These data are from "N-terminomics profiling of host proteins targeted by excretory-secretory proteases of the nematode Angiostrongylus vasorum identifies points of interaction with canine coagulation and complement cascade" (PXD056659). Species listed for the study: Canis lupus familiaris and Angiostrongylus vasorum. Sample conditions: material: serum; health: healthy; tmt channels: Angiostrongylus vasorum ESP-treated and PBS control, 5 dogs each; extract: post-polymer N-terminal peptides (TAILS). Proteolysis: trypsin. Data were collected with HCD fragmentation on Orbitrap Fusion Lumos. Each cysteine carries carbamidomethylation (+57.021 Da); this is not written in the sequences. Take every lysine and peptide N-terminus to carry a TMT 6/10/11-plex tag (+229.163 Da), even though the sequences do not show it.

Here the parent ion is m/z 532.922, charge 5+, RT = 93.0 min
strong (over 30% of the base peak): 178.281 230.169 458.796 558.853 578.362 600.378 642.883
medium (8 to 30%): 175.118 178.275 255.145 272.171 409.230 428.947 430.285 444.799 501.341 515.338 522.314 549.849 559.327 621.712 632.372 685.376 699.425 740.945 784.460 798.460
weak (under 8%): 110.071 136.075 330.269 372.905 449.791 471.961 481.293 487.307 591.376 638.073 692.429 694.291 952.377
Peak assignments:
175.118 y1 +R
272.171 y2 +P
409.230 y3 +H
522.314 y4 +I
685.376 y5 +Y
798.460 y6 +I
578.362 y7²⁺ +K
642.883 y8²⁺ +E
699.425 y9²⁺ +L
430.285 b2 +SI
559.327 b3 +E
458.796 b4²⁺ +K
515.338 b5²⁺ +I
558.853 b6²⁺ +S
632.372 b7²⁺ +M(+15.99)
621.712 b10³⁺ +LEK
255.145 y2-NH3
449.791 b4-H2O²⁺
549.849 b6-H2O²⁺
487.307 EK internal
110.071 immonium H
136.075 immonium Y
230.169 whole tag
Rank 1: SIEKISM(+15.99)LEKIYIHPR - very strong, 99%
Elemental formula: C113[13C]12H209N26[15N]3O31S
Intensity explained: 72%
Bonds covered: 14 of 15
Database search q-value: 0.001
Protein match: Prothrombin (F2, A0A8C0SEK6)
Neutral mass: 2659.574 Da
Order not fixed by the main ion series: S1-I2